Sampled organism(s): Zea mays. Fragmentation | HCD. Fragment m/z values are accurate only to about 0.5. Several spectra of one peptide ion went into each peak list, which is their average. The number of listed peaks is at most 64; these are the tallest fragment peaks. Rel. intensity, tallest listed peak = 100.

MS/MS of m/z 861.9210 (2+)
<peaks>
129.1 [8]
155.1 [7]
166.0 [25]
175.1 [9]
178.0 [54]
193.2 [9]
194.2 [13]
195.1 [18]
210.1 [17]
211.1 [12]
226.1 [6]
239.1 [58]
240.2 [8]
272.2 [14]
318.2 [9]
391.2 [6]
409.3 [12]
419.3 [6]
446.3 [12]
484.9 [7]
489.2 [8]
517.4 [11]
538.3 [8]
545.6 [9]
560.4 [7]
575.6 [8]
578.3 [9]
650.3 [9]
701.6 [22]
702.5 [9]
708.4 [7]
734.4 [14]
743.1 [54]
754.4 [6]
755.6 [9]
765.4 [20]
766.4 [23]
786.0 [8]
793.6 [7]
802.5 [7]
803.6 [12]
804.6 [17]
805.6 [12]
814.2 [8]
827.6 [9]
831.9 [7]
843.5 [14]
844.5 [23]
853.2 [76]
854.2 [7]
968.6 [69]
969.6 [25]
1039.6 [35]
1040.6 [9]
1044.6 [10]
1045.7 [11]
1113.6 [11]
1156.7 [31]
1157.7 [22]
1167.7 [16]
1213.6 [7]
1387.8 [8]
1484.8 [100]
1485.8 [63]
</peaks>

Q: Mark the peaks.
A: 175.1: y1+ | 239.1: b2+ | 272.2: y2+ | 318.2: b3-H2O+ | 391.2: y3-H2O+ | 409.3: y3+ | 484.9: y8++ | 538.3: y4+ or b5-H2O+ | 743.1: y13++ | 793.6: y14++ | 853.2: precursor-H2O++ | 968.6: y8+ | 969.6: y8+ iso1 | 1039.6: y9+ | 1040.6: y9+ iso1 | 1167.7: y10+ | 1387.8: y12+ | 1484.8: y13+ | 1485.8: y13+ iso1

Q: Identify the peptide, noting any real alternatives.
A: HTPGYQAPAYVEHPR, 99%

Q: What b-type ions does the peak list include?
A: b2.